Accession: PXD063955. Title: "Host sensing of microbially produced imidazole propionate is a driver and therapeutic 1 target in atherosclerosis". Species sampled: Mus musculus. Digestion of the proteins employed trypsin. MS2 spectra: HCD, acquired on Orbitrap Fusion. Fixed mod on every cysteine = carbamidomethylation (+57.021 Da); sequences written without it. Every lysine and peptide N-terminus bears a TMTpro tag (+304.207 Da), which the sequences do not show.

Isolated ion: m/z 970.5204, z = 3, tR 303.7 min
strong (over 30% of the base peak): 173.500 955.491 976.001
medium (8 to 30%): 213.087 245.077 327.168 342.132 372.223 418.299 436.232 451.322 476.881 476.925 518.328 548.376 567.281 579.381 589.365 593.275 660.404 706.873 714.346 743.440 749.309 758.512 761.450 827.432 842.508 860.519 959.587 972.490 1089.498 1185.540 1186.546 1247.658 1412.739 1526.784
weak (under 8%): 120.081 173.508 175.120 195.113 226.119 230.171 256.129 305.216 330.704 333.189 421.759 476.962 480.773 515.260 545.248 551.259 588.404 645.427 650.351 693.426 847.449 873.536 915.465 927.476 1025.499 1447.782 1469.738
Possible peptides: {"AAAAATVVPPMVGGPPFVGPVGFGPADR": "90%"}
Modifications: only the fixed ones; Molecular formula: C128[13C]7H210N32[15N]2O35S; Calculated monoisotopic mass: 2908.5594 Da; Mass error: -6.9 ppm; Matched intensity: 35%; Backbone bonds with an ion: 13 of 27; Protein match: RNA-binding protein 42 (Rbm42, Q91V81); Residues: 101-128; Protein's organism: Mus musculus; Measured neutral mass: 2908.539 Da
Identified fragments: y1 = 175.120, y5 = 515.260, y9 = 915.465, y10 = 972.490, y14 = 1412.739, y14++ = 706.873, y16 = 1526.784, y19++ = 927.476, y20++ = 976.001, b3 = 518.328, b4 = 589.365, b5 = 660.404, b6 = 761.450, b7 = 860.519, b8 = 959.587, b6-H2O = 743.440, b7-H2O = 842.508, internal GPA = 226.119, Imm-F = 120.081, cleaved tag = 305.216